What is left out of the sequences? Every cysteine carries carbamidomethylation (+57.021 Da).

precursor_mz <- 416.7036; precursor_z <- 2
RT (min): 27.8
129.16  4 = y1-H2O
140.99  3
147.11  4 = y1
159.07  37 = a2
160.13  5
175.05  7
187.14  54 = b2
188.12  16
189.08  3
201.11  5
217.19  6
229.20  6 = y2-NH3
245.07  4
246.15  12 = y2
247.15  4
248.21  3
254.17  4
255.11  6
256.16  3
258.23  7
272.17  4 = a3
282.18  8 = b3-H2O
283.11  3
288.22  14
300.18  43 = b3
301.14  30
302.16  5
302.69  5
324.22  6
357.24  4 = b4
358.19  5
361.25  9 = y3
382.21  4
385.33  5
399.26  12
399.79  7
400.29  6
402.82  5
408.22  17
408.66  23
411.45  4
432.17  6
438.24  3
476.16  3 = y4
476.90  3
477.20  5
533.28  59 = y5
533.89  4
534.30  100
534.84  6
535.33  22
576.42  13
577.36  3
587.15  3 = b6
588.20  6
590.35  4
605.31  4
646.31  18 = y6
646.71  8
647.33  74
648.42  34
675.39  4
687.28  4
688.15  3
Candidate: DALGDDVK
Confidence in the match: confident
Other contenders: nothing close
Calculated monoisotopic mass: 831.3974 Da; Precursor error: -5.7 ppm; Cleavages seen: 6 of 7; Protein match: plastoquinol--plastocyanin reductase (AB1Y20_010251, A0AB34K3G1); Protein's organism: Prymnesium parvum; Observed mass: 831.393 Da; Residues the ladder does not order: D1-A2

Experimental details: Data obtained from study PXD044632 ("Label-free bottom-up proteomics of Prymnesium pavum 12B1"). The sample analysed here came from Prymnesium parvum. Sample conditions: strain: 12B1; material: lyophilized cell pellet; extract: tryptic peptides (urea/SDS lysate). The protease here was trypsin. The peptide ions were fragmented by CID; the mass spectrometer was Orbitrap Fusion. Low-resolution MS/MS; allow 0.5 m/z on fragment masses.